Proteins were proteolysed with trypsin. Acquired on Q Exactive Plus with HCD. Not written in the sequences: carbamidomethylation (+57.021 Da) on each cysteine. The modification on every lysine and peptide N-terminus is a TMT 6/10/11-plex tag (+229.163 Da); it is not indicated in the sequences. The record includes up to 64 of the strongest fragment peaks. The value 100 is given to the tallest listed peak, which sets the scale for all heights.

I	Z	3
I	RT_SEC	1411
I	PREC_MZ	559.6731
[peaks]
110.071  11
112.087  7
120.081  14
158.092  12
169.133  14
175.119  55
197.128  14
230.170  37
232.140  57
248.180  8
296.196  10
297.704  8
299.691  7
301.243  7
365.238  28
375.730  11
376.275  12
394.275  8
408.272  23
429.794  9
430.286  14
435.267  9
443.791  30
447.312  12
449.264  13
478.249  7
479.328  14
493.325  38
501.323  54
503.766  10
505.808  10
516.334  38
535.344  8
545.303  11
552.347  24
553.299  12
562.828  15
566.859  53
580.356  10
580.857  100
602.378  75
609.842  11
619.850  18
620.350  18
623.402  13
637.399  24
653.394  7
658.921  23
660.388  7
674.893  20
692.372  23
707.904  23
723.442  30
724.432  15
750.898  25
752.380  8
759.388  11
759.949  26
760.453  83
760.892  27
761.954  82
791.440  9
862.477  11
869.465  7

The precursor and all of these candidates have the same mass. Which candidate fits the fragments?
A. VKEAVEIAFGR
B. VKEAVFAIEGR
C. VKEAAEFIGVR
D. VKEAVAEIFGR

Answer: B
b and y ions matched in the spectrum: 10 for A, 14 for B, 6 for C and 10 for D.

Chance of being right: 99%
Explained peaks: 175.119 = y1 +R, 232.140 = y2 +G, 545.303 = y5 +AIE, 692.372 = y6 +F, 791.440 = y7 +V, 862.477 = y8 +A, 674.893 = y10^2+ +KE, 408.272 = b3^2+ +VKE, 443.791 = b4^2+ +A, 493.325 = b5^2+ +V, 566.859 = b6^2+ +F, 602.378 = b7^2+ +A, 658.921 = b8^2+ +I, 723.442 = b9^2+ +E, 158.092 = y1-17, 301.243 = a1, 112.087 = R-17 immonium, 120.081 = F immonium, 230.170 = tag ion